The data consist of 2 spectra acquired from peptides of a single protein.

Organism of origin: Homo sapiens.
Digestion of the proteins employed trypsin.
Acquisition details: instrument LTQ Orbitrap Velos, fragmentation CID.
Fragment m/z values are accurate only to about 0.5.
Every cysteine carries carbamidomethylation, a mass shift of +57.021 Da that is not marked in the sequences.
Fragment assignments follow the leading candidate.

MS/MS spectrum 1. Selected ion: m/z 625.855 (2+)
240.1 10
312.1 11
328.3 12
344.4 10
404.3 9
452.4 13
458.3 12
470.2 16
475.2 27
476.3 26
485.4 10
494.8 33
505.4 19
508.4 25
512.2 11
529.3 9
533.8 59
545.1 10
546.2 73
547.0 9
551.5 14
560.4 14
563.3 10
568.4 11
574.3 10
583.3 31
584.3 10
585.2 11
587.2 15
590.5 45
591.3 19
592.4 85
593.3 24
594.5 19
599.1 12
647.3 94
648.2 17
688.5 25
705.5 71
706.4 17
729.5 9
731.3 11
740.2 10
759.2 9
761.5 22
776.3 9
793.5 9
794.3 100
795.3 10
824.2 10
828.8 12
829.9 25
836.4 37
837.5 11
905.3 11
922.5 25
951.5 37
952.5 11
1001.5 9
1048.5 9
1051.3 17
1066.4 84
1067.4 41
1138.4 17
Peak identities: 404.3 [y3 +LK(+8.01)K(+8.01)] | 505.4 [y4 +T] | 592.4 [y5 +S] | 705.5 [y6 +I] | 836.4 [y7 +M] | 951.5 [y8 +D] | 1066.4 [y9 +D] | 533.8 [y9++] | 590.5 [y10++ +L] | 546.2 [b5] | 574.3 [y5-H2O] | 547.0 [b5 M+1] | 593.3 [y5 M+1] | 706.4 [y6 M+1] | 837.5 [y7 M+1] | 952.5 [y8 M+1] | 1067.4 [y9 M+1]
Possible peptides:
- ALDDMISTLK(+8.01)K(+8.01) (almost certain, 99%)

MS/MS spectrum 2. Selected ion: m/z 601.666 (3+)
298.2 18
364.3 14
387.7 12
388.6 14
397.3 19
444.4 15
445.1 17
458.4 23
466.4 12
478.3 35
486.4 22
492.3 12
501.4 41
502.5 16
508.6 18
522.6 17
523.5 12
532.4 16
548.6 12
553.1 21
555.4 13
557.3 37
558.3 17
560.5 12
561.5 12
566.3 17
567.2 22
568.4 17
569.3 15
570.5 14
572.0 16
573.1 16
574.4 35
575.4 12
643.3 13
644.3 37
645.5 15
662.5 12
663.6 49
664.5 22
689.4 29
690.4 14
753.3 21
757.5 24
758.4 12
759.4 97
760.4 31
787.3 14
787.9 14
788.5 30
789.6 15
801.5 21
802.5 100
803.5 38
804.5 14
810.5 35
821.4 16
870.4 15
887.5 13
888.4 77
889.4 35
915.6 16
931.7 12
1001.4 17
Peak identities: 298.2 [y2 +LR(+10.01)] | 397.3 [y3 +V] | 557.3 [y4 +C] | 644.3 [y5 +S] | 759.4 [y6 +D] | 888.4 [y7 +E] | 1001.4 [y8 +I] | 501.4 [y8++] | 663.6 [y12++] | 787.9 [y14++ +K(+8.01)I] | 478.3 [b4] | 689.4 [b7 +PGG] | 802.5 [b8 +I] | 915.6 [b9 +I] | 458.4 [b9++] | 753.3 [b14++] | 870.4 [y7-H2O] | 558.3 [y4 M+1] | 645.5 [y5 M+1] | 690.4 [b7 M+1] | 760.4 [y6 M+1] | 803.5 [b8 M+1] | 889.4 [y7 M+1]
Possible peptides:
- VEK(+8.01)IPGGIIEDSCVLR(+10.01) (almost certain, 99%)

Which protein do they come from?
T-complex protein 1 subunit gamma (CCT3, P49368).

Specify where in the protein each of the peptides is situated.
ALDDMISTLKK (129-139), VEKIPGGIIEDSCVLR (201-216).

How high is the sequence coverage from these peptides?
Out of 545 residues, 27; that is 5%.